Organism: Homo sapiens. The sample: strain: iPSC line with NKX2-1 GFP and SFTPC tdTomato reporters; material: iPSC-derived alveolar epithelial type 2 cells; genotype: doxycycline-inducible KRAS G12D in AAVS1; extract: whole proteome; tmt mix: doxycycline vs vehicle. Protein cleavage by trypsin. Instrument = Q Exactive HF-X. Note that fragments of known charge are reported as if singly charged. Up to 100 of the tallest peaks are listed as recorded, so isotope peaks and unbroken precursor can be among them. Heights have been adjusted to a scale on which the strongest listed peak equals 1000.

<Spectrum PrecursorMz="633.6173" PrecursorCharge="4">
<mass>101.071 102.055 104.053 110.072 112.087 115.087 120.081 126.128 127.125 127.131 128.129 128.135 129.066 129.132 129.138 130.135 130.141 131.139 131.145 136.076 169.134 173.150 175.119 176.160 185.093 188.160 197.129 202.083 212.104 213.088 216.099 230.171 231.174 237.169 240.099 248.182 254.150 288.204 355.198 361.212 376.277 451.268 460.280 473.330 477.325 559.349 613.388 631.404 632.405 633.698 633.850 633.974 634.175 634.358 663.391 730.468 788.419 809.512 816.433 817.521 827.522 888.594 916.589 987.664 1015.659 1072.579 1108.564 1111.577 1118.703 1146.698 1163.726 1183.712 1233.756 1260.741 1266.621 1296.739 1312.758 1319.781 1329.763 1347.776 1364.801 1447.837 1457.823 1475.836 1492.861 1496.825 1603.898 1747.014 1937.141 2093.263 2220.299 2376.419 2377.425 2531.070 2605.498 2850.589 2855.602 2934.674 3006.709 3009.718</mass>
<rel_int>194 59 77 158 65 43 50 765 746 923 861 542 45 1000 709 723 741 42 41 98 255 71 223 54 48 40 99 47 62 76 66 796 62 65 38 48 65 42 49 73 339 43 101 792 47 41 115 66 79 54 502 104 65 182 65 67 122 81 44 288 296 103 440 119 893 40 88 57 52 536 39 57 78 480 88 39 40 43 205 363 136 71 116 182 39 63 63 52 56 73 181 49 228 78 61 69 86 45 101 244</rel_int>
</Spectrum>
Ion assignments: Imm-Q 101.071 | Imm-E 102.055 | Imm-M 104.053 | tag reporter 126.128 | tag reporter 127.125 | tag reporter 127.131 | tag reporter 128.129 | tag reporter 128.135 | tag reporter 129.132 | tag reporter 129.138 | tag reporter 130.135 | tag reporter 130.141 | tag reporter 131.139 | tag reporter 131.145 | internal PV-CO 169.134 | internal PV 197.129 | internal NS 202.083 | internal SQ 216.099 | whole tag 230.171 | whole tag+i 231.174 | y2²⁺ 237.169 | internal PVG 254.150 | internal TPVG 355.198 | y1 376.277 | y2 473.330 | y4-H2O 613.388 | y4 631.404 | y5 730.468 | y6-H2O 809.512 | b3 817.521 | y6 827.522 | a4 888.594 | b4 916.589 | a5 987.664 | b5 1015.659 | a6 1118.703 | b6 1146.698 | b7 1260.741 | a8 1319.781 | b8-H2O 1329.763 | b8 1347.776 | a9 1447.837 | b9-H2O 1457.823 | b9 1475.836 | b10 1603.898
Proposed peptide: [TMT6plex]-K[TMT6plex]TEVVMNSQQTPVGTPK[TMT6plex]
Probability: 99%
PTMs: a TMT 6/10/11-plex tag on the N-terminus, a TMT 6/10/11-plex tag on K1 and a TMT 6/10/11-plex tag on K17 | Formula: C102[13C]12H194N25[15N]3O33S | Monoisotopic mass: 2530.4397 Da | Precursor mass error: +0.1 ppm | Intensity explained: 75% | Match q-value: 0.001 | Taxon: Homo sapiens | Order not shown by the fragments: K1-E3, G14-T15